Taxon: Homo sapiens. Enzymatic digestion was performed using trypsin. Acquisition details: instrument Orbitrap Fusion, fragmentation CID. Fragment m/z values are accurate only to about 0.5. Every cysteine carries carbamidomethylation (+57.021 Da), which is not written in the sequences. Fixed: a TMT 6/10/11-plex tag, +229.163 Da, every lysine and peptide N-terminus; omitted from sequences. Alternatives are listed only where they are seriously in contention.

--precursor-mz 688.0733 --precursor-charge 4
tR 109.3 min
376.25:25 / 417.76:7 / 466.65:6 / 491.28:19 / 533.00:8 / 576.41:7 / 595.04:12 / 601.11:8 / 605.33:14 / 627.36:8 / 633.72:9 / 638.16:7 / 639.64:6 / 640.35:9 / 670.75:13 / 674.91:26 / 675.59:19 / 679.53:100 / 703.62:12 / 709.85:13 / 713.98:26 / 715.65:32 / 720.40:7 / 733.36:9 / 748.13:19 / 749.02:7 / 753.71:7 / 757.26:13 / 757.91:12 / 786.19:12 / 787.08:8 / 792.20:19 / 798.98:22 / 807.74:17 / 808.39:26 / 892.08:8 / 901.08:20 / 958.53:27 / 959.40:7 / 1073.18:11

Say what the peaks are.
y1 +K 376.25
y2 +D 491.28
y3 +N 605.33
y4 +D 720.40
y5²⁺ +N 417.76
b8²⁺ 576.41
b9²⁺ +Q 640.35
b10²⁺ +F 713.98
b11²⁺ +S 757.26
b12²⁺ +T 807.74
b13²⁺ +W 901.08
b14²⁺ +D 958.53
b16²⁺ +ND 1073.18
b12-H2O²⁺ 798.98
b13-H2O²⁺ 892.08

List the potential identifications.
FFTSHNGMQFSTWDNDNDK
Posterior probability: 0.99
Other candidates: none

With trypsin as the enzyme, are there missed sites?
No missed sites.